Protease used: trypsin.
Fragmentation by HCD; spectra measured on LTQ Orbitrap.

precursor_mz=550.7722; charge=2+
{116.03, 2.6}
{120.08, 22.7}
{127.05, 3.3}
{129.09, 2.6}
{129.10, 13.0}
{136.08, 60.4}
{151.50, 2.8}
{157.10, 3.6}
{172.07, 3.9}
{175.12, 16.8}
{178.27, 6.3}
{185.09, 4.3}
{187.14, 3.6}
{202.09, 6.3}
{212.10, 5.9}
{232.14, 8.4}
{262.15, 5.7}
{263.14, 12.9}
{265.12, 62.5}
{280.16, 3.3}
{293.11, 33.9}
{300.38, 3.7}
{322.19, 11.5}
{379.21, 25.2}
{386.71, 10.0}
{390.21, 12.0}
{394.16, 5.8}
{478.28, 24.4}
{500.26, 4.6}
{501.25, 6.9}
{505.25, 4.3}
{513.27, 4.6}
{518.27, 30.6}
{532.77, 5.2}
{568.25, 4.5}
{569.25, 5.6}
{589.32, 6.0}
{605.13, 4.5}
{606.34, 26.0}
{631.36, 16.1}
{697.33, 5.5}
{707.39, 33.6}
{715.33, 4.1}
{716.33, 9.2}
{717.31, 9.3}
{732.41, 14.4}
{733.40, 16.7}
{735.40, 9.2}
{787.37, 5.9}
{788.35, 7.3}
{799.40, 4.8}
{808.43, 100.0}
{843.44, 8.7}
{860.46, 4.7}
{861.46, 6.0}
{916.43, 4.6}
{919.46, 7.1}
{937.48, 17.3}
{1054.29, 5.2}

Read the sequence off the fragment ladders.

Converting the precursor at m/z 550.7722 (2+) to neutral mass gives 1099.530 Da.

Here is the y series, read from the C-terminus and starting from water plus a proton (19.018):
y1 175.12: +156.10 = R
y2 232.14: +57.02 = G
y3 379.21: +147.07 = F
y4 478.28: +99.07 = V
y5 606.34: +128.06 = Q
y6 707.39: +101.05 = T
y7 808.43: +101.04 = T
y8 937.48: +129.05 = E
End of the y ladder to MH+: 163.06 = Y

In the b series, reading runs from the N-terminus and begins at a proton (1.007):
b2 293.11: +292.10 = a gap that could be E + Y
b3 394.16: +101.05 = T

Match = YETTQVFGR, mass (calc.) = 1099.530 Da.

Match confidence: very high
Peaks accounted for: 120.08: immonium F | 136.08: immonium Y | 175.12: y(1) | 232.14: y(2) | 265.12: a(2) | 293.11: b(2) | 379.21: y(3) | 394.16: b(3) | 478.28: y(4) | 589.32: y(5)-17 | 606.34: y(5) | 707.39: y(6) | 808.43: y(7) | 919.46: y(8)-18 | 937.48: y(8)
Probable co-eluting peptide: KYEM(ox)FAQTLQQSR [z=3] - 262.15: y(2) | 390.21: y(3) | 518.27: y(4) | 568.25: b(4) | 631.36: y(5) | 732.41: y(6) | 860.46: y(7)